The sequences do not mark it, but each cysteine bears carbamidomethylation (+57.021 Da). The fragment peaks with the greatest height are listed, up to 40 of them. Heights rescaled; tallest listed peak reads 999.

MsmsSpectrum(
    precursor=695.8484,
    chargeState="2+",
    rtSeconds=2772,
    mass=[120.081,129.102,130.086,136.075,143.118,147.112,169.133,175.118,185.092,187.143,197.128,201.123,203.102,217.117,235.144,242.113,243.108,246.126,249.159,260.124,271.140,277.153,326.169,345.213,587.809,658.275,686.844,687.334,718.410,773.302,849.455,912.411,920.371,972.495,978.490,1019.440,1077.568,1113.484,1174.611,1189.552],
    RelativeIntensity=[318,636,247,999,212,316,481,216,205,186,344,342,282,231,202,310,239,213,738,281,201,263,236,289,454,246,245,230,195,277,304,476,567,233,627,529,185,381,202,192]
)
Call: DTPVEMTQLAASK
Probability correct: 0.99
Could also be: nothing close
Chemical formula: C58H99N15O22S
Monoisotopic mass: 1389.6810 Da
Error: +0.9 ppm
Share of listed intensity explained: 31%
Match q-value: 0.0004
Neutral mass: 1389.682 Da
Stretches of unproven order: D1-T2, T7-S12
Interpreted peaks: y1-H2O at 129.10; y1-NH3 at 130.09; y1 at 147.11; y2-NH3 at 217.12; PVE internal at 326.17; y11²⁺ at 587.81; p-H2O²⁺ at 686.84; p-NH3²⁺ at 687.33; y7 at 718.41; y8 at 849.46; y9 at 978.49; y10 at 1077.57; y11 at 1174.61

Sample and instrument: The sample was digested using trypsin. Fragment ions were generated by HCD.